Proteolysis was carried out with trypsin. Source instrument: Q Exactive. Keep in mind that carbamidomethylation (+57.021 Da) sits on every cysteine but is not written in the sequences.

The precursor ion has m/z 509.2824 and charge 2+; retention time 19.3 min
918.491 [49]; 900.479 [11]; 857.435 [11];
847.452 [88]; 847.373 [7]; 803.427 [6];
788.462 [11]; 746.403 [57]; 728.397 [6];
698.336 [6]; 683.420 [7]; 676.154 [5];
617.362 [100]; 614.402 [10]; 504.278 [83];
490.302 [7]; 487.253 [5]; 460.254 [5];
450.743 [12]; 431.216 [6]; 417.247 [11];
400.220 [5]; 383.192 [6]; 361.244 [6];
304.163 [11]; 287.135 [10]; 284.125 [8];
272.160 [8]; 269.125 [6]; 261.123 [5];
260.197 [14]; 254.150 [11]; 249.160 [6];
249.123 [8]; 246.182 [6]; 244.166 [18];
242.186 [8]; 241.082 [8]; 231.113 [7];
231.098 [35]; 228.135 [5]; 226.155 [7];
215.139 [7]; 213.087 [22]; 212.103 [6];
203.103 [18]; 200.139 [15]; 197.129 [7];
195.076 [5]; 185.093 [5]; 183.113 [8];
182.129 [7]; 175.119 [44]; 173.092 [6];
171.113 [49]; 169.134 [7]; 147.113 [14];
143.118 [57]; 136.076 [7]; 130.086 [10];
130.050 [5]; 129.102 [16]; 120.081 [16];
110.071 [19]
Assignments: y1+ +R = 175.119, y2+ +E = 304.163, y3+ +I = 417.247, y4+ +S = 504.278, y5+ +I = 617.362, y6+ +E = 746.403, y7+ +T = 847.452, y8+ +A = 918.491, b2+ +VA = 171.113, b3+ +T = 272.160, y2-NH3+ = 287.135, y3-NH3+ = 400.220, y4-NH3+ = 487.253, y6-H2O+ = 728.397, y8-H2O+ = 900.479, y8-H2O++ = 450.743, b3-H2O+ = 254.150, b4-H2O+ = 383.192, a2+ = 143.118, a3+ = 244.166, internal AT = 173.092, internal TE-CO = 203.103, internal TE-H2O = 213.087, internal TE = 231.098, internal TEIS = 431.216
Peptide candidates:
#1 VATEISIER 99%
Formula: C43H76N12O16
Bonds covered: 8 of 8
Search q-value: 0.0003
Termini: one end was not made by the enzyme
Order not shown by the fragments: none